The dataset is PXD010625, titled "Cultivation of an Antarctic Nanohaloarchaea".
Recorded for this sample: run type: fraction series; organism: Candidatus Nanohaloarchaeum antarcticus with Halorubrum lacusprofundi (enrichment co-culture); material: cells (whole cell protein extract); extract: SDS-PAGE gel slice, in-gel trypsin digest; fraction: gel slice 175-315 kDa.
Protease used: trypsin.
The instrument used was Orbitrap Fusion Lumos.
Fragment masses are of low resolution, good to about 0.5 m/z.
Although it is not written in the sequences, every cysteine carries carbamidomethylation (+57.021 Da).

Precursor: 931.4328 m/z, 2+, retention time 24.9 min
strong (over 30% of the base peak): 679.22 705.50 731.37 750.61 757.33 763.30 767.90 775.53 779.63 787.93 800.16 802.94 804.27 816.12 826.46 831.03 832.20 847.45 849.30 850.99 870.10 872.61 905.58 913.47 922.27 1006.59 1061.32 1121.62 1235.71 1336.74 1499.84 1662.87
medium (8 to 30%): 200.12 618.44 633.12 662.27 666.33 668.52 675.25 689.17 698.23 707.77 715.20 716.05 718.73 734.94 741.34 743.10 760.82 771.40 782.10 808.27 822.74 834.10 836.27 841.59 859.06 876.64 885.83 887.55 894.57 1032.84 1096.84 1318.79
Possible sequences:
- AQYYTNDTSLSEADRK (prob. 0.99)
PTMs: none | Formula: C78H120N22O31 | Monoisotopic mass: 1860.8490 Da | Precursor error: +1.1 ppm | Cleavages seen: 9 of 15 | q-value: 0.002 | Order not fixed by the main ion series: A1-Q2, S9-L10, E12-K16
Annotated peaks:
200.12  b2+
618.44  y5+
705.50  y6+
741.34  b6+
750.61  y13++
887.55  y8-H2O+
905.58  y8+
922.27  p-H2O++
1006.59  y9+
1121.62  y10+
1235.71  y11+
1318.79  y12-H2O+
1336.74  y12+
1499.84  y13+
1662.87  y14+